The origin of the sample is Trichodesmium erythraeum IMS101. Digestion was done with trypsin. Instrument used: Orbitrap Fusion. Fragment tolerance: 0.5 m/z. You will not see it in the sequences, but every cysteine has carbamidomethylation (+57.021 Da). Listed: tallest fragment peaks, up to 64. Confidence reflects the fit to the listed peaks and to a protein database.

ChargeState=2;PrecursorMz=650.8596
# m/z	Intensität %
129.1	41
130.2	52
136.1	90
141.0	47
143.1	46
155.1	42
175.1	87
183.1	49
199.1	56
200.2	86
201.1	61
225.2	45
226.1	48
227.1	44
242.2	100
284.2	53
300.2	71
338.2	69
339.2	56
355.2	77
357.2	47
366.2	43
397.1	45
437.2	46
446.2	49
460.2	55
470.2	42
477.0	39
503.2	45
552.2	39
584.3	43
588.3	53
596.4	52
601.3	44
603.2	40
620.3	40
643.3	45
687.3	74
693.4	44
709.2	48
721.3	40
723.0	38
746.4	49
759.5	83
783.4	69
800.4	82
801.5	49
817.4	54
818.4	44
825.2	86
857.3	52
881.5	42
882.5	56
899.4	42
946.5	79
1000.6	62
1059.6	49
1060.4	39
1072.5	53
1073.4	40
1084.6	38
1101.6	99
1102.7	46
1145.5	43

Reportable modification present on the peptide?
Nope.

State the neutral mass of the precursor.
1299.705 Da, found by subtracting 1.00728 from the m/z and multiplying the difference by 2.

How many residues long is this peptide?
A total of 12 residues.

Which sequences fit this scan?
1. LQIEASAQIEAK, near certain

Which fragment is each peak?
mz,ion
242.2,b2
338.2,b3-NH3
355.2,b3
460.2,y4
588.3,y5
746.4,y7
817.4,y8
946.5,y9
1059.6,y10
1060.4,y10 iso1